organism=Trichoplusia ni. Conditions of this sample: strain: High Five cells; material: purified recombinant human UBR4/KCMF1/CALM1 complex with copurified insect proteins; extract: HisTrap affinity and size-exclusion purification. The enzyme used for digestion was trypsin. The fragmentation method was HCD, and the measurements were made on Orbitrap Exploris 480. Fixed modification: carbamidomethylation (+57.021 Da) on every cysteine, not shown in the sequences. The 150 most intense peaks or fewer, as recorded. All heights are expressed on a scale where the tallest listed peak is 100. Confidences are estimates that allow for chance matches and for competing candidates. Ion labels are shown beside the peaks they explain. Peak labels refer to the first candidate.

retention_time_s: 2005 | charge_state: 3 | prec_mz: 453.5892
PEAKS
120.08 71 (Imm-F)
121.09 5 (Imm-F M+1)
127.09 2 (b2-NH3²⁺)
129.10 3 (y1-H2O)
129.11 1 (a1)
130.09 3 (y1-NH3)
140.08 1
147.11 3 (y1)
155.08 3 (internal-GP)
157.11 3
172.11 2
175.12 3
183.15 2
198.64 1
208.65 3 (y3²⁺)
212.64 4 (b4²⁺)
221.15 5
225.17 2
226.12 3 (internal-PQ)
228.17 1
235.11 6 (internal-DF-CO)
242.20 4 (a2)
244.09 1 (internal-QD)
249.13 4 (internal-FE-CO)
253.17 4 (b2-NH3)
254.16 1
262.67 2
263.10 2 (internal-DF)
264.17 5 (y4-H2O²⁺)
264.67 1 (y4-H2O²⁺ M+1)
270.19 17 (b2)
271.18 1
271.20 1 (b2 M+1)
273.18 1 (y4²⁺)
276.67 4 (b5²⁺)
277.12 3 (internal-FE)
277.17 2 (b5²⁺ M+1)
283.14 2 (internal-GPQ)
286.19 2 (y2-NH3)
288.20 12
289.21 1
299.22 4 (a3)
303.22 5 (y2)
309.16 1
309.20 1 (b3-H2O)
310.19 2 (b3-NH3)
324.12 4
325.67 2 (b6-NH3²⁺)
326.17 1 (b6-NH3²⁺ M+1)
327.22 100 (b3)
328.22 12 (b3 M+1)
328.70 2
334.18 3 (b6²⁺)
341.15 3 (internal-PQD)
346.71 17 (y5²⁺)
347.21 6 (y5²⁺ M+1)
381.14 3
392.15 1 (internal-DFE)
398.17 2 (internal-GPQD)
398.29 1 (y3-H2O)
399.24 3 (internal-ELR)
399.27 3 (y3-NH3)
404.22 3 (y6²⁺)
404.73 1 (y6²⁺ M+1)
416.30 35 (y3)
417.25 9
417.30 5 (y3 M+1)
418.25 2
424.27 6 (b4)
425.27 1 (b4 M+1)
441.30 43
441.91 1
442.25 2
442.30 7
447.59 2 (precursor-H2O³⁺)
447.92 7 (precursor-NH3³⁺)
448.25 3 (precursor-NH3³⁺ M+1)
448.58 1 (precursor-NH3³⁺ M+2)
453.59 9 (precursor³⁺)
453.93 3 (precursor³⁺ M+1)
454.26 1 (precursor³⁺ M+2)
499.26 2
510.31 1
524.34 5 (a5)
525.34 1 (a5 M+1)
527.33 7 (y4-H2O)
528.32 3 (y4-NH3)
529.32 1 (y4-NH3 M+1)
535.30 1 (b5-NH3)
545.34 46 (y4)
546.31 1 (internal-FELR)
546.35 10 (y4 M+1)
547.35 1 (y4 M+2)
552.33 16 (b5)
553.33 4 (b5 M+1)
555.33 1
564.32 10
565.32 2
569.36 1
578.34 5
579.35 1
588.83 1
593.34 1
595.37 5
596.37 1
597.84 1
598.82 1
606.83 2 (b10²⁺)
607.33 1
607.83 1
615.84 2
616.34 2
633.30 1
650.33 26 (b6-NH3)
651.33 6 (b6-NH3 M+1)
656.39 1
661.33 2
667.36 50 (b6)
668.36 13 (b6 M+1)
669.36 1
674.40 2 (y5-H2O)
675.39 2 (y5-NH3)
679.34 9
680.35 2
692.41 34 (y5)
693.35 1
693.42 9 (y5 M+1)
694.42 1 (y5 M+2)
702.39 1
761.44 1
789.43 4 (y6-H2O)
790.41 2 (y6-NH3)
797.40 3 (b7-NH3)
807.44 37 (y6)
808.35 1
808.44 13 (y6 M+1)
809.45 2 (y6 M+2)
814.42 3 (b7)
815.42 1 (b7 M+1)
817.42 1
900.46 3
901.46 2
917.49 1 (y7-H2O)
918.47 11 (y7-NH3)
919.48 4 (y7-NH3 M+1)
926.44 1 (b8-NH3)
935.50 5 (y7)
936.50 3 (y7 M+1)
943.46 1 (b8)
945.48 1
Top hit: RLGPQDFELRK
Reliability: 99%
Molecular formula: C60H99N19O17 | Calculated monoisotopic mass: 1357.7466 Da | Precursor error: -0.6 ppm | Cleavages seen: 9 of 10 | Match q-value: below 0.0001 | Source protein: Ribosomal protein S6 kinase (LOC113504422, A0A7E5WP50) | Residues: 68-78 | Taxon: Trichoplusia ni | Observed mass: 1357.746 Da